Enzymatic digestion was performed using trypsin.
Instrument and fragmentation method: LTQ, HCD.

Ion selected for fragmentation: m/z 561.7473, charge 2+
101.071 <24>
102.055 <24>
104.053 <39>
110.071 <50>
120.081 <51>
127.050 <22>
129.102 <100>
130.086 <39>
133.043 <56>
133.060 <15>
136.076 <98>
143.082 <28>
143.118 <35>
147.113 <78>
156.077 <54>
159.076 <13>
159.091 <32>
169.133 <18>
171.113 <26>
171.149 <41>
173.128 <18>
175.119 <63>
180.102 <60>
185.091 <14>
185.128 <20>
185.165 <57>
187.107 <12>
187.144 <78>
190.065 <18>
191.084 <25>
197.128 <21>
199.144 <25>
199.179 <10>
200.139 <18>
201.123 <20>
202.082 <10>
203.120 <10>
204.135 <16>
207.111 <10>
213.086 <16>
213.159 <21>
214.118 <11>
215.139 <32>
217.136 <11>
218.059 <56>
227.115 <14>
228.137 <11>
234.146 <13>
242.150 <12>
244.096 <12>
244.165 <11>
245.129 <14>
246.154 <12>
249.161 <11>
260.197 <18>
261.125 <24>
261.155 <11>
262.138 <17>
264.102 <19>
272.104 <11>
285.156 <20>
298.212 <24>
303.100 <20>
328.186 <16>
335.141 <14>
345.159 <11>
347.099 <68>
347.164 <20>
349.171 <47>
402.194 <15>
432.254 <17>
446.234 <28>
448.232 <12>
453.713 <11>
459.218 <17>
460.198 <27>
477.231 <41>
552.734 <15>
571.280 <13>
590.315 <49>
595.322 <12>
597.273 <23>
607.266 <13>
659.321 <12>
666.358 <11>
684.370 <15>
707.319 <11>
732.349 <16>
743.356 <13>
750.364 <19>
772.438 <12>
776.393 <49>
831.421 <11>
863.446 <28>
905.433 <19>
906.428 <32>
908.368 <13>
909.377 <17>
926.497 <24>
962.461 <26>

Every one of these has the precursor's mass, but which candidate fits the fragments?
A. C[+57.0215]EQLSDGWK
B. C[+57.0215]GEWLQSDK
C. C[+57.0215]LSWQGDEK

Option: B; peptide: C[+57.0215]GEWLQSDK. Matches (b and y ions) = 2 for A, 10 for B and 2 for C.

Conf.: 99%
Labelled peaks: 147.113 y1 | 262.138 y2 | 349.171 y3 | 477.231 y4 | 590.315 y5 | 776.393 y6 | 905.433 y7 | 962.461 y8 | 218.059 b2 | 347.099 b3 | 129.102 y1-18 | 130.086 y1-17 | 459.218 y4-18 | 460.198 y4-17 | 133.043 a1 | 190.065 a2 | 552.734 precursor-18^2 | 101.071 Q immonium | 102.055 E immonium | 159.091 W immonium